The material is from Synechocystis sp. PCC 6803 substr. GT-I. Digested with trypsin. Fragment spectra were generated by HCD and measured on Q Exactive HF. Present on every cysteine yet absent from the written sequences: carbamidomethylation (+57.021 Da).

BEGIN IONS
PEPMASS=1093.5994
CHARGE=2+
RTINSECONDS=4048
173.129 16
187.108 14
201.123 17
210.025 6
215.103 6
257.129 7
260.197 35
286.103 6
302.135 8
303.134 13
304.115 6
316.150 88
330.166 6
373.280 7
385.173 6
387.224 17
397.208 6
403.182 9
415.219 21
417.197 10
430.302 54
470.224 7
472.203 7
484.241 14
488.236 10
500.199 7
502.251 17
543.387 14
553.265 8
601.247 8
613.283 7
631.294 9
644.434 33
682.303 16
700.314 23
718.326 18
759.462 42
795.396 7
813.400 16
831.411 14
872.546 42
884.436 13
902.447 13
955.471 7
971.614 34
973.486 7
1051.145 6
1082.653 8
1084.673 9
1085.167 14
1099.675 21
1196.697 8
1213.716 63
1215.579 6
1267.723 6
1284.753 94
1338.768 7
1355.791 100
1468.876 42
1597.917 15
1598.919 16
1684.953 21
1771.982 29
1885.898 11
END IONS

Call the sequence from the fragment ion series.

The precursor m/z of 1093.5994 at charge 2+ translates to a neutral mass of 2185.184 Da.

y series, read from the C-terminus, starting from water plus a proton (19.018):
y2 260.197: +241.179 = a gap that could be K + L/I
y3 373.280: +113.083 = L/I
y4 430.302: +57.022 = G
y5 543.387: +113.085 = L/I
y6 644.434: +101.047 = T
y7 759.462: +115.028 = D
y8 872.546: +113.084 = L/I
y9 971.614: +99.068 = V
y10 1099.675: +128.061 = Q
y11 1213.716: +114.041 = N
y12 1284.753: +71.037 = A
y13 1355.791: +71.038 = A
y14 1468.876: +113.085 = L/I
y15 1597.917: +129.041 = E
y16 1684.953: +87.036 = S
y17 1771.982: +87.029 = S
From the last y ion to the intact peptide (MH+): 414.21 = residues left unassigned

b series, N-terminal end first, starting from the mass of a proton (1.007):
b2 201.123: +200.116 = a gap that could be L/I + S, or T + V
b3 316.150: +115.027 = D
b4 415.219: +99.069 = V
b5 502.251: +87.032 = S
b7 718.326: +216.075 = a gap that could be D + T, or E + S
b8 831.411: +113.085 = L/I
b9 902.447: +71.036 = A
b10 973.486: +71.039 = A
b12 1215.579: +242.093 = a gap that could be N + Q

What the steps support is <200.116>DVSSELAANQVLDTLGL<241.179>; they leave the rest open. Mass does not tell L from I, so L stands for either.

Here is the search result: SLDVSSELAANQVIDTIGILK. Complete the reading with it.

SL accounts for the 200.116 gap (calc. 200.116).
LK accounts for the 241.179 gap (calc. 241.179).
Peptide mass: 2185.184 Da (calculated).

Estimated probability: 99%
Fragment assignments:
173.129	a2+
187.108	int(VS)
201.123	b2+
215.103	int(DV)
260.197	y2+
286.103	int(SSE-H2O)
302.135	int(DVS)
304.115	int(SSE)
316.150	b3+
330.166	int(SEL)
373.280	y3+
387.224	a4+
397.208	b4-H2O+
403.182	int(VSSE)
415.219	b4+
417.197	int(SSEL)
430.302	y4+
484.241	b5-H2O+
502.251	b5+
543.387	y5+
644.434	y6+
700.314	b7-H2O+
718.326	b7+
759.462	y7+
813.400	b8-H2O+
831.411	b8+
872.546	y8+
884.436	b9-H2O+
902.447	b9+
955.471	b10-H2O+
971.614	y9+
973.486	b10+
1082.653	y10-NH3+
1099.675	y10+
1196.697	y11-NH3+
1213.716	y11+
1215.579	b12+
1267.723	y12-NH3+
1284.753	y12+
1338.768	y13-NH3+
1355.791	y13+
1468.876	y14+
1597.917	y15+
1598.919	y15+ isotope
1684.953	y16+
1771.982	y17+